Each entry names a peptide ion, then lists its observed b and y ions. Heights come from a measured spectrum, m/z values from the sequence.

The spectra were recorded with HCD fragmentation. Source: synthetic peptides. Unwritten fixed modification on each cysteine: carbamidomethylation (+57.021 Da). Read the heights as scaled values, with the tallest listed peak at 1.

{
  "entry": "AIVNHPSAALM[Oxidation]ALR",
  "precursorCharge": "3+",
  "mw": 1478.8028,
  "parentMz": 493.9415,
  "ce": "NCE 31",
  "mz": [175.119, 185.128, 284.197, 288.203, 310.183, 359.240, 473.263, 506.276, 535.299, 541.792, 598.814, 619.360, 648.348, 690.397, 704.890, 719.383, 761.434, 790.421, 848.466, 861.458, 945.519, 974.542, 1082.578],
  "rel": [0.110, 0.380, 0.020, 0.040, 0.040, 0.150, 0.290, 0.230, 0.040, 0.280, 0.220, 0.110, 0.790, 0.090, 0.070, 0.020, 0.090, 0.080, 0.140, 0.110, 1.000, 0.020, 0.030],
  "assignment": ["y1", "b2", "b3", "y2", "y5^2", "y3", "y9^2", "y4", "b5", "y10^2", "y11^2", "y5", "y12^2", "y6", "y13^2", "b7", "y7", "b8", "y8", "b9", "y9", "b10", "y10"]
}

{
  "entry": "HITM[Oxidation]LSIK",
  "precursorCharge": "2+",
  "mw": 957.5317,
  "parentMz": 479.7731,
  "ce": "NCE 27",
  "mz": [147.113, 250.120, 251.150, 260.197, 306.662, 347.229, 350.178, 352.198, 460.313, 499.233, 607.348, 612.317, 699.349, 708.396, 812.433, 821.480],
  "rel": [0.370, 0.020, 0.900, 0.140, 0.020, 0.080, 0.120, 0.030, 0.050, 0.090, 0.040, 0.110, 0.170, 1.000, 0.070, 0.390],
  "assignment": ["y1", "b4^2", "b2", "y2", "b5^2", "y3", "b6^2", "b3", "y4", "b4", "y5", "b5", "b6", "y6", "b7", "y7"]
}

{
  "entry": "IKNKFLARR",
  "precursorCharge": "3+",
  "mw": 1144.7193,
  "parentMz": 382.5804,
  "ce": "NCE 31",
  "mz": [175.119, 242.186, 331.708, 395.756, 402.257, 452.777, 515.341, 516.825, 662.410, 790.505],
  "rel": [0.170, 0.020, 0.040, 0.120, 0.020, 1.000, 0.030, 0.950, 0.040, 0.010],
  "assignment": ["y1", "b2", "y5^2", "y6^2", "y3", "y7^2", "y4", "y8^2", "y5", "y6"]
}

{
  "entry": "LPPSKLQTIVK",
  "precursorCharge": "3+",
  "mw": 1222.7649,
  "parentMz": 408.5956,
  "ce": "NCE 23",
  "mz": [147.113, 211.144, 246.181, 415.279, 458.795, 507.321, 555.848, 701.456, 829.551, 916.583],
  "rel": [0.030, 0.110, 0.010, 0.020, 0.030, 1.000, 0.280, 0.020, 0.010, 0.020],
  "assignment": ["y1", "b2", "y2", "y7^2", "y8^2", "y9^2", "y10^2", "y6", "y7", "y8"]
}

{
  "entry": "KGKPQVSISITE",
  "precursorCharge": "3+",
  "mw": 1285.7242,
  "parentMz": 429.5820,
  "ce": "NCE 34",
  "mz": [148.060, 186.124, 249.108, 314.219, 363.219, 419.761, 463.277, 539.330, 638.398, 725.430, 838.515, 925.547, 1038.631],
  "rel": [1.000, 0.030, 0.520, 0.060, 0.060, 0.050, 0.110, 0.030, 0.050, 0.070, 0.040, 0.120, 0.020],
  "assignment": ["y1", "b2", "y2", "b3", "b7^2", "b8^2", "b9^2", "b5", "b6", "b7", "b8", "b9", "b10"]
}